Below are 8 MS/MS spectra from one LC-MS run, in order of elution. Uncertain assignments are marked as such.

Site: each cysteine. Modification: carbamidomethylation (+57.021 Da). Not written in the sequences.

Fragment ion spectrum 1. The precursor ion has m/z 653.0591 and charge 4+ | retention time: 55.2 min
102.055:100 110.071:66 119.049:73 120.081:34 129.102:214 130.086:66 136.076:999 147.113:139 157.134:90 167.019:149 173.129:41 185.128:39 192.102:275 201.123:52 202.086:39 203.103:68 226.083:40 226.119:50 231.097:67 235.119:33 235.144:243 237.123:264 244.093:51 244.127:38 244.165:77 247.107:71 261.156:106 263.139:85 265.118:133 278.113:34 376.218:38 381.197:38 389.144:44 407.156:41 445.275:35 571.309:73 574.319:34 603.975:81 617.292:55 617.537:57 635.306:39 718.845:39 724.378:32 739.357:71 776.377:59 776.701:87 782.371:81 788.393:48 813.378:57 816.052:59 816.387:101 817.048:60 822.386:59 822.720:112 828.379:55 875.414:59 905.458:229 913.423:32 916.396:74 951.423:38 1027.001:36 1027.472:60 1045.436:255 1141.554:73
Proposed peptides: {"YTEYNEPHESRTNSDIVEALNK": "fairly high, 90%"}
Calculated mass: 2608.2041 Da
Organism: Homo sapiens
Fragment annotation:
- E immonium, 102.055
- H immonium, 110.071
- y1-18, 129.102
- y1-17, 130.086
- Y immonium, 136.076
- y1, 147.113
- int(AL-28), 157.134
- int(AL), 185.128
- int(TE-28), 203.103
- int(NE-18), 226.083
- int(TE), 231.097
- int(PH), 235.119
- a2, 237.123
- int(NE), 244.093
- y2-17, 244.127
- b2-18, 247.107
- y2, 261.156
- b2, 265.118
- int(YN), 278.113
- int(EYN-18), 389.144
- int(EYN), 407.156
- y4, 445.275
- y5, 574.319
- y16(3+), 603.975
- y19(3+), 739.357
- y20(3+), 782.371
- y21(3+), 816.052
- y21(3+) 13C, 816.387
- y16(2+), 905.458
- y18(2+), 1027.001

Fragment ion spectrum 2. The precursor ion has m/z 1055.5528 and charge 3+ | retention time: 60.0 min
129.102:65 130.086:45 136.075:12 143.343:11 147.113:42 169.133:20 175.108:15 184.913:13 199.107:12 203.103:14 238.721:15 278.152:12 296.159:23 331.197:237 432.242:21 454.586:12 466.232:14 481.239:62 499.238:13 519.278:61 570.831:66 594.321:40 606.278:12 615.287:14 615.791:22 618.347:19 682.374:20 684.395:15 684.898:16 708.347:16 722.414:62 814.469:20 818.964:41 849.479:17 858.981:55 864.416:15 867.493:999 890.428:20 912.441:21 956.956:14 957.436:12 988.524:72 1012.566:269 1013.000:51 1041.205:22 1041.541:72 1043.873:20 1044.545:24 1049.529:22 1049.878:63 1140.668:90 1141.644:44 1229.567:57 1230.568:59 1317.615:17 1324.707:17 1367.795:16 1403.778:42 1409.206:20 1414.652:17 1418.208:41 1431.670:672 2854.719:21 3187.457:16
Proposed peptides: {"TTPASGERGIASTSDPPTANIKPTPVVSTPSK": "fairly high, 90%"}
Calculated mass: 3163.6361 Da
Organism: Homo sapiens
Fragment annotation:
- y1-18, 129.102
- y1-17, 130.086
- y1, 147.113
- a2, 175.108
- int(TP), 199.107
- b2, 203.103
- int(PPT-18), 278.152
- int(PPT), 296.159
- y3, 331.197
- y4, 432.242
- int(PPTAN), 481.239
- y5, 519.278
- y11(2+), 570.831
- int(PPTANI), 594.321
- y6, 618.347
- y13(2+), 684.395
- y13(2+) 13C, 684.898
- y8, 814.469
- y16(2+), 818.964
- y17-17(2+), 858.981
- y17(2+), 867.493
- b19-18(2+), 890.428
- y10, 1012.566
- b21(2+), 1013.000
- b11, 1041.541
- precursor-17(3+), 1049.878
- y11, 1140.668
- y13, 1367.795
- b29-17(2+), 1409.206
- b15-17, 1414.652
- b15, 1431.670

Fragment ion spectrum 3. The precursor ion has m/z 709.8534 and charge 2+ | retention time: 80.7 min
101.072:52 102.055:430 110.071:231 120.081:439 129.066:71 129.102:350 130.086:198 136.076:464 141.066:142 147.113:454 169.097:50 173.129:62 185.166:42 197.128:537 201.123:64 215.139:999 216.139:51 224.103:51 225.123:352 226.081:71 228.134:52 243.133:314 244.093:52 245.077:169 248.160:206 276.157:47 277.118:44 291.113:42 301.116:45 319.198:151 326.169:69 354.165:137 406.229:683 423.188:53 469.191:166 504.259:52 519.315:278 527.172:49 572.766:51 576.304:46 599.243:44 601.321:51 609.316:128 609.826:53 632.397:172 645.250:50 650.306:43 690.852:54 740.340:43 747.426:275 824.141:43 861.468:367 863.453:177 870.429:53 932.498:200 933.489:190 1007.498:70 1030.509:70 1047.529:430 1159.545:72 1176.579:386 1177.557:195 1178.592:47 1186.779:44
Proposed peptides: {"ELEN(deam)ANDLLSATK": "high, 98%"}
Calculated mass: 1417.6937 Da
Organism: Homo sapiens
Fragment annotation:
- a1, 102.055
- y1-18, 129.102
- y1-17, 130.086
- y1, 147.113
- int(LS-28), 173.129
- int(LS), 201.123
- a2, 215.139
- b2-18, 225.123
- b2, 243.133
- int(EN(deam)), 245.077
- y2, 248.160
- int(N(deam)AN), 301.116
- y3, 319.198
- b3-18, 354.165
- y4, 406.229
- b4-18, 469.191
- y5, 519.315
- y6, 632.397
- y7, 747.426
- y8, 861.468
- y9, 932.498
- y10-17, 1030.509
- y10, 1047.529
- y11-17, 1159.545
- y11, 1176.579

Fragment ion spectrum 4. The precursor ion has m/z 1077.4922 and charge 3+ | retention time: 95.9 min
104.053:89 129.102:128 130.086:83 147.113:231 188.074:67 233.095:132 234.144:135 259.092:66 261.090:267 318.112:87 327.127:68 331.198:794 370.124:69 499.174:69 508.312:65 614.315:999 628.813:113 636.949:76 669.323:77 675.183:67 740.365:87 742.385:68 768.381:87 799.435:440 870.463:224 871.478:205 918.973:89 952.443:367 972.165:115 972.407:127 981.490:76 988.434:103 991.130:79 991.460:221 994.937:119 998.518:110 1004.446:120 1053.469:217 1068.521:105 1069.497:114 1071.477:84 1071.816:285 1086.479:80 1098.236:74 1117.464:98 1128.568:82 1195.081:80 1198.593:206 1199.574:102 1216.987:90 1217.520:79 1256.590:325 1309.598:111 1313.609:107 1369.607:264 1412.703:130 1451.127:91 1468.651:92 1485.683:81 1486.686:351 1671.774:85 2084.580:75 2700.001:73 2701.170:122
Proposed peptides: {"MEGGTEN(deam)DLRILEQEEEEEQAGKPGEPSK": "fairly high, 85%"}
Calculated mass: 3229.4569 Da
Organism: Homo sapiens
Fragment annotation:
- M immonium, 104.053
- y1-18, 129.102
- y1-17, 130.086
- y1, 147.113
- a2, 233.095
- y2, 234.144
- int(EE), 259.092
- b2, 261.090
- b3, 318.112
- y3, 331.198
- y6, 614.315
- y12(2+), 628.813
- y8, 799.435
- y9, 870.463
- y10-17, 981.490
- y10, 998.518
- precursor-18(3+), 1071.477
- precursor-17(3+), 1071.816
- y21(2+), 1198.593
- y12, 1256.590
- y23(2+), 1313.609
- y27(2+), 1485.683

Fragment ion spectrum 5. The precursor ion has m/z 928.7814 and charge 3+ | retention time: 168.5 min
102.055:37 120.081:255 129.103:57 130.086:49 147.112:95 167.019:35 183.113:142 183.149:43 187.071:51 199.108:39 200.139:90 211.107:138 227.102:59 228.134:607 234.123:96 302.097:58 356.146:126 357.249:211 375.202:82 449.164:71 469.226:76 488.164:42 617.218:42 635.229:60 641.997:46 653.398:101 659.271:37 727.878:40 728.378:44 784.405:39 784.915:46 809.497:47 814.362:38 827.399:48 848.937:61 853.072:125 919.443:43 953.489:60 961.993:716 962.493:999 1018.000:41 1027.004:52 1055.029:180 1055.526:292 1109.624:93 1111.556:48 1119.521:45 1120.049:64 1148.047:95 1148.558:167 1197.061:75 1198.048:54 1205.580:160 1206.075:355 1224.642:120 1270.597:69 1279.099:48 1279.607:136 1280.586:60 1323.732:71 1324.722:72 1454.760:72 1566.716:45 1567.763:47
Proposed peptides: {"LNFN(deam)GEGEPEELMVDNWRPAQPLK": "high, 99%"}
Calculated mass: 2783.3225 Da
Organism: Homo sapiens
Fragment annotation:
- E immonium, 102.055
- F immonium, 120.081
- y1-18, 129.103
- y1-17, 130.086
- y1, 147.112
- int(GE), 187.071
- int(EP-28), 199.108
- a2, 200.139
- b2-17, 211.107
- int(EP), 227.102
- b2, 228.134
- int(N(deam)GE), 302.097
- int(EPE), 356.146
- y3, 357.249
- b3, 375.202
- int(FN(deam)GE), 449.164
- int(PEEL), 469.226
- y6, 653.398
- b6-17, 659.271
- y12(2+), 727.878
- y12(2+) 13C, 728.378
- y7, 809.497
- y14(2+), 848.937
- y22(3+), 853.072
- y16-17(2+), 953.489
- y16(2+), 961.993
- y16(2+) 13C, 962.493
- y17-17(2+), 1018.000
- y18(2+), 1055.029
- y18(2+) 13C, 1055.526
- y9, 1109.624
- y20(2+), 1148.047
- y20(2+) 13C, 1148.558
- y21-17(2+), 1197.061
- y21(2+), 1205.580
- y21(2+) 13C, 1206.075
- y10, 1224.642
- y22-17(2+), 1270.597
- y22(2+), 1279.099
- y22(2+) 13C, 1279.607
- y11, 1323.732
- y12, 1454.760

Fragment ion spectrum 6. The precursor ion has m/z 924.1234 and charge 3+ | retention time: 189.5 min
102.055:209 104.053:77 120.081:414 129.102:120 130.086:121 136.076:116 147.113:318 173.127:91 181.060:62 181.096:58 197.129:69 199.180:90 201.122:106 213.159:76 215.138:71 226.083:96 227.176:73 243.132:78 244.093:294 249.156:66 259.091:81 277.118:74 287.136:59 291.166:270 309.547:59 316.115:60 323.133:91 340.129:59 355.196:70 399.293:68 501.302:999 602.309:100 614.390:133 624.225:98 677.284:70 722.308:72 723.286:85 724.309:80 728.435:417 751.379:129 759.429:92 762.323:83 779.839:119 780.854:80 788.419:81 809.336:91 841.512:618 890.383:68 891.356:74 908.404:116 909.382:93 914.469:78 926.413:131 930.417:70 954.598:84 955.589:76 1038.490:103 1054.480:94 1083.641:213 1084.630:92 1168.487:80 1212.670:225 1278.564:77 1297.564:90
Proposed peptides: {"QPNEN(deam)GVSVQNENFEEIINLPIGSK": "medium, 80%", "QPN(deam)ENGVSVQNENFEEIINLPIGSK": "very low, 15%"}
Same sequence; the site is what is uncertain.
Organism: Homo sapiens
Fragment annotation (top candidate):
- E immonium, 102.055
- F immonium, 120.081
- y1-18, 129.102
- y1-17, 130.086
- y1, 147.113
- int(II-28), 199.180
- int(EI-28), 215.138
- int(NE-18), 226.083
- int(II), 227.176
- int(EI), 243.132
- int(NE), 244.093
- int(EE), 259.091
- int(FE), 277.118
- y3, 291.166
- b3-17, 323.133
- int(PIGS), 355.196
- y5, 501.302
- y6, 614.390
- b6-17, 624.225
- b7-18, 722.308
- y7, 728.435
- b8-18, 809.336
- y8, 841.512
- b9-18, 908.404
- b9, 926.413
- y9, 954.598
- b10, 1054.480
- y10, 1083.641
- b12, 1297.564

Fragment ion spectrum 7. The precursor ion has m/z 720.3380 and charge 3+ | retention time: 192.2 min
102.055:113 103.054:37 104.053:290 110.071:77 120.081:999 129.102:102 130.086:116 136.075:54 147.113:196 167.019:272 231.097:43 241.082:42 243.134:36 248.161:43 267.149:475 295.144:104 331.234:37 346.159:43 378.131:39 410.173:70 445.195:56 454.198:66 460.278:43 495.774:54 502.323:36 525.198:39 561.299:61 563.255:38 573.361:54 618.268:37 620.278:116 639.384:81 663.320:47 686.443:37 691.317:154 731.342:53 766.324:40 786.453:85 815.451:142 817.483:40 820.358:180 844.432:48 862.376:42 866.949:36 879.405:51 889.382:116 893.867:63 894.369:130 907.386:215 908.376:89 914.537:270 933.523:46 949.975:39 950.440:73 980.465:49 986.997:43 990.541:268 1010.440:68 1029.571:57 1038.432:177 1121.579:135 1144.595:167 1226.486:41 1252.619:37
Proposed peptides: {"RYGGEGAESMMGFFHELLK": "high, 99%"}
Calculated mass: 2157.9976 Da
Organism: Homo sapiens
Fragment annotation:
- E immonium, 102.055
- M immonium, 104.053
- H immonium, 110.071
- F immonium, 120.081
- y1-18, 129.102
- y1-17, 130.086
- Y immonium, 136.075
- y1, 147.113
- int(EL), 243.134
- int(FF-28), 267.149
- int(FF), 295.144
- b7(2+), 346.159
- b9-18(2+), 445.195
- b9(2+), 454.198
- y8(2+), 495.774
- y4, 502.323
- y9(2+), 561.299
- b5, 563.255
- b6, 620.278
- y5, 639.384
- a7, 663.320
- b7, 691.317
- y6, 786.453
- b8, 820.358
- b9-18, 889.382
- b16(2+), 893.867
- b16(2+) 13C, 894.369
- b9, 907.386
- y7, 933.523
- y8, 990.541
- a10, 1010.440
- b10, 1038.432
- y9, 1121.579
- b12, 1226.486
- y10, 1252.619

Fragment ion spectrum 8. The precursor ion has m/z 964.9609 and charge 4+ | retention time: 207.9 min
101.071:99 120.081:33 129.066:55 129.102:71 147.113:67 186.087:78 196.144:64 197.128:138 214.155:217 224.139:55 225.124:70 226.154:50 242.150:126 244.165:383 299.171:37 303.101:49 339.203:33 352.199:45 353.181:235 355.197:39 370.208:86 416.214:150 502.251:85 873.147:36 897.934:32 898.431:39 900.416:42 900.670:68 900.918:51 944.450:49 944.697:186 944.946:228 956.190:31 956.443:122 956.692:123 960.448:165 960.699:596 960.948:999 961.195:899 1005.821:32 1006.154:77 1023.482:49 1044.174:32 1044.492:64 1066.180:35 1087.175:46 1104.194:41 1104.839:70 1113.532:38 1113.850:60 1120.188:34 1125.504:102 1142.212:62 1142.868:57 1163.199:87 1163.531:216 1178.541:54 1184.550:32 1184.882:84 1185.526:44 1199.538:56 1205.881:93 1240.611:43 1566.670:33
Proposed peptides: {"QLQLDEDAELERQLHEDEEFARTLAM(ox)LDEEPK": "fairly high, 90%"}
Calculated mass: 3855.8109 Da
Organism: Homo sapiens
Fragment annotation:
- a1, 101.071
- F immonium, 120.081
- y1-18, 129.102
- y1, 147.113
- a2, 214.155
- b2-18, 224.139
- b2-17, 225.124
- y2-18, 226.154
- b2, 242.150
- y2, 244.165
- b3-18, 352.199
- b3-17, 353.181
- y3-18, 355.197
- b3, 370.208
- y4, 502.251
- y15(2+), 897.934
- y15(2+) 13C, 898.431
- precursor-18(4+), 960.448
- precursor-17(4+), 960.699
- precursor-17(4+) 13C, 960.948
- precursor-17(4+) 13C2, 961.195
- y25(3+), 1005.821
- y25(3+) 13C, 1006.154
- b17-17(2+), 1023.482
- y9-17, 1044.492
- y27(3+), 1087.175
- y28(3+), 1125.504
- y29(3+), 1163.199
- y29(3+) 13C, 1163.531

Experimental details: Taxonomy: Homo sapiens. Conditions of this sample: method: Q Exactive, LC-MS/MS. Proteins were cut into peptides with trypsin. Peptides were fragmented with HCD.